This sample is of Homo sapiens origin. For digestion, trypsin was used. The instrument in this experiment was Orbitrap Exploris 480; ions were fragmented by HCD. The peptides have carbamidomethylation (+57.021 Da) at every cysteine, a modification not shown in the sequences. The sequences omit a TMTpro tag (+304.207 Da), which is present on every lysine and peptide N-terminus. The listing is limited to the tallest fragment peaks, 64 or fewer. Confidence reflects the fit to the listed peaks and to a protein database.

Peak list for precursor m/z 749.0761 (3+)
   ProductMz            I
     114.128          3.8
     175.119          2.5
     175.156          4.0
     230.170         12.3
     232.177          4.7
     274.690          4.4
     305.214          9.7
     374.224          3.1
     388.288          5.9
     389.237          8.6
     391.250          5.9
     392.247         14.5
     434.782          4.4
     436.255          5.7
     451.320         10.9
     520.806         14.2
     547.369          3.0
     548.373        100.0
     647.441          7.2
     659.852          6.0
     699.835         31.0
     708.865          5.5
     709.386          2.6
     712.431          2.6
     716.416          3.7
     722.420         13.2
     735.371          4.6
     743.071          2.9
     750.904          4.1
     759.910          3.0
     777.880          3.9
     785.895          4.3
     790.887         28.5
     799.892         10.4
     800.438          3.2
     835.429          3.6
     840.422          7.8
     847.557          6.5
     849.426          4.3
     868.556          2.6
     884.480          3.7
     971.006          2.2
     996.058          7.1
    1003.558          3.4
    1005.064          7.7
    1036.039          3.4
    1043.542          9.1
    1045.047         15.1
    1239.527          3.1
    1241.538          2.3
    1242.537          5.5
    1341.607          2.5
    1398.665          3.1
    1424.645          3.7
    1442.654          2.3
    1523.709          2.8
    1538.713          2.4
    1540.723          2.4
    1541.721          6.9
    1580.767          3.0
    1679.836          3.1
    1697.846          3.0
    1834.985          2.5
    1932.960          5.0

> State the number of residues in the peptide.
It has 11 residues.

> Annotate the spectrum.
451.320 y1 | 548.373 y2 | 274.690 y2(2+) | 647.441 y3 | 847.557 y5 | 436.255 b1 | 868.556 b2 | 434.782 b2(2+) | 520.806 b4(2+) | 1398.665 b6 | 699.835 b6(2+) | 799.892 b8(2+) | 1697.846 b9 | 849.426 b9(2+) | 1580.767 b8-H2O | 790.887 b8-H2O(2+) | 1679.836 b9-H2O | 840.422 b9-H2O(2+) | 716.416 precursor-H3PO4(3+) | 743.071 precursor-H2O(3+) | 305.214 tag ion

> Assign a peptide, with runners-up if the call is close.
MKGDY(ph)DVTVPK
Estimated probability: 99%

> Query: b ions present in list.
b1, b2, b4, b6, b8 and b9.

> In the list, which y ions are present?
y1, y2, y3 and y5.

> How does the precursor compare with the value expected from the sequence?
Referenced to the computed m/z of 749.0755, the error is +0.8 ppm.